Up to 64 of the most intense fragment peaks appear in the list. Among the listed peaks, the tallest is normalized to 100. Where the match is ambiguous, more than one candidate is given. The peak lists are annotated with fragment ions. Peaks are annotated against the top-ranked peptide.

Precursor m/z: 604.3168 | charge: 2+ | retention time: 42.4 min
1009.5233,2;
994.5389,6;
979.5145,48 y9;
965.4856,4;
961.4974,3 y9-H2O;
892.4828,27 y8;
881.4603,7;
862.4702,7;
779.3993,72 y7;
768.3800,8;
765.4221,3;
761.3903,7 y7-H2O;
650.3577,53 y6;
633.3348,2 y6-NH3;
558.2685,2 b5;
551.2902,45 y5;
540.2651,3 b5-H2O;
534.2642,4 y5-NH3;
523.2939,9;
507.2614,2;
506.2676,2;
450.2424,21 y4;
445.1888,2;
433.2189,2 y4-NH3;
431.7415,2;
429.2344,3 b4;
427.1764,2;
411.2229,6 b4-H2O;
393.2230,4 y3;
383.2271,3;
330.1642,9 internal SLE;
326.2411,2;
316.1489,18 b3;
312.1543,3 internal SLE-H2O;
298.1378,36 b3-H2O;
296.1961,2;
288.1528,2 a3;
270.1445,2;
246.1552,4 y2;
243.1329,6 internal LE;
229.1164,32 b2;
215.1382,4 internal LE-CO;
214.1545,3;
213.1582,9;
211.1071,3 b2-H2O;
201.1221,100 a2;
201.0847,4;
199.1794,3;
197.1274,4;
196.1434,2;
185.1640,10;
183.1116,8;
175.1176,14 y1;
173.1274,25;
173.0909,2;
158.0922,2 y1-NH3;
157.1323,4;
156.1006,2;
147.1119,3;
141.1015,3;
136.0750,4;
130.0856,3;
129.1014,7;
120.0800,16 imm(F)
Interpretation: DLSLEVTGFAR
How sure: almost certain
Mods: none
Chemical formula: C53H86N14O18
Mass error: -4.5 ppm
Explained intensity: 77%
Backbone bonds with an ion: 9 of 10
Precursor neutral mass: 1206.619 Da
Order not shown by the fragments: D1-L2

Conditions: Peptides were generated by digestion with trypsin. Fragmentation by HCD; spectra measured on Orbitrap Exploris 480.